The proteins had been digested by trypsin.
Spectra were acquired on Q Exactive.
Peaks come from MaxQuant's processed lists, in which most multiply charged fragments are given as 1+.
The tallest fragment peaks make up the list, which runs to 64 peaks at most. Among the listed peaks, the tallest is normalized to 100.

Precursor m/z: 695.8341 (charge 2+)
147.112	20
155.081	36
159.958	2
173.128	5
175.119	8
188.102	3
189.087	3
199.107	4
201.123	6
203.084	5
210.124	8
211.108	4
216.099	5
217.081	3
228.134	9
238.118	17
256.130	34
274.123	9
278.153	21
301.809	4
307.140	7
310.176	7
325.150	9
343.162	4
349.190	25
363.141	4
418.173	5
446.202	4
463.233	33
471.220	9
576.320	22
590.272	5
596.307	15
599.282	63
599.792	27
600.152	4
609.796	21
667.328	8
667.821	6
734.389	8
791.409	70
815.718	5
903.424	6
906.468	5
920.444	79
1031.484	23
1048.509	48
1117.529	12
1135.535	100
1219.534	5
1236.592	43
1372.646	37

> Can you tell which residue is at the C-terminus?
Residue: lysine (K).

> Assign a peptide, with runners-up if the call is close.
GPTSQESQLNAMK - 99%

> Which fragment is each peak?
147.112: y1
155.081: b2
188.102: internal SQ-CO
189.087: internal TS
199.107: internal PT
203.084: internal AM
216.099: internal SQ
217.081: internal ES
228.134: a3
238.118: b3-H2O
256.130: b3
278.153: y2
325.150: b4-H2O
343.162: b4
349.190: y3
446.202: y4-NH3
463.233: y4
471.220: b5
576.320: y5
609.796: y11-H2O++
667.328: y12++
791.409: y7
903.424: y8-NH3
920.444: y8
1031.484: y9-NH3
1048.509: y9
1117.529: y10-H2O
1135.535: y10
1236.592: y11